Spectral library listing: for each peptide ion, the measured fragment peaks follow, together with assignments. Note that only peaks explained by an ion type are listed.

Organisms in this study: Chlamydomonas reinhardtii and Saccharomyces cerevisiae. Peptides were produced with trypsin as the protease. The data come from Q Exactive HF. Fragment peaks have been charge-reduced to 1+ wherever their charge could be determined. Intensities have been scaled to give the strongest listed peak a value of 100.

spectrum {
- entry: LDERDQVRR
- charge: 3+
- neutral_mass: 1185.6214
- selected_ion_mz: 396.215
#M/Z,Int. (%),label
84.045,5,immonium E-H2O
86.097,34,immonium L/I
102.055,4,immonium E
112.087,6,immonium R-NH3
157.109,3,y1-H2O
175.119,25,y1
201.124,5,a2
271.162,3,y4-NH3^2+
337.191,4,y5^2+
358.518,4,y8^3+
401.177,9,internal DER
479.762,2,y7^2+
558.347,35,y4
629.291,10,b5
829.476,9,y6
941.489,19,y7-NH3
958.517,100,y7
1056.520,35,y8-NH3
1073.548,3,y8
1186.628,64,prec
}
ID confidence: very strong

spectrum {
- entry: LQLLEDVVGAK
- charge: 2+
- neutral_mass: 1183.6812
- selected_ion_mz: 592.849
#M/Z,Int. (%),label
84.045,6,immonium E-H2O
84.081,12,immonium K-NH3
86.097,100,immonium L/I
101.071,5,immonium Q
129.066,4,internal GA
129.103,27,y1-H2O
130.086,7,y1-NH3
147.113,16,y1
199.181,12,internal LL-CO
201.124,13,y2-NH3
214.156,7,a2
225.124,16,b2-NH3
227.176,7,internal LL
242.150,57,b2
275.172,17,y3
355.236,9,b3
374.239,12,y4
473.308,7,y5
588.341,8,y6
717.377,20,y7
830.464,27,y8
943.547,41,y9
1053.595,7,y10-H2O
1054.576,5,y10-NH3
}
ID confidence: very strong